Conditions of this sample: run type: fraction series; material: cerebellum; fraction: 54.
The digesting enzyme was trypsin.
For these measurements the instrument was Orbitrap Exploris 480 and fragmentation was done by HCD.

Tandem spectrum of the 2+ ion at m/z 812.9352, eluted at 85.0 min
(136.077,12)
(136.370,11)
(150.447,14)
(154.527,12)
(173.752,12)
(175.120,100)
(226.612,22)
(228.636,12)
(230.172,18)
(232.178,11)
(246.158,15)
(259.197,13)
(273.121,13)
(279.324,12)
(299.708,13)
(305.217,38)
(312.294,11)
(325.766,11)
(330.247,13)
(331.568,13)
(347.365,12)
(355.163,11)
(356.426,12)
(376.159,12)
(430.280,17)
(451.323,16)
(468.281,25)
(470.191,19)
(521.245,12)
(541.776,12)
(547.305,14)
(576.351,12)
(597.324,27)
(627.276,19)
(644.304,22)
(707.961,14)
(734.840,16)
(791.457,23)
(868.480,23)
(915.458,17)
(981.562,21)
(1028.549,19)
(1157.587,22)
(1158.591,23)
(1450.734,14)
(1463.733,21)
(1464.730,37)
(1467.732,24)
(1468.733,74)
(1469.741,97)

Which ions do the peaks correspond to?
175.120  y1 +R
644.304  y5
915.458  y8 +TGL
1028.549  y9 +L
1157.587  y10 +E
468.281  b1 +(tmtpro)-Y
597.324  b2 +E
868.480  b5 +LTG
981.562  b6 +L
273.121  y2-NH3
627.276  y5-NH3
355.163  int(PEQ)
470.191  int(PEQD)
136.077  imm Y
305.217  intact tag
1158.591  y10+i

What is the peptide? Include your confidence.
(tmtpro)-YELTGLPEQDR
ID confidence: 0.99

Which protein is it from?
Tyrosine-protein kinase (Abl2, B2RQ57), residues 684 to 694.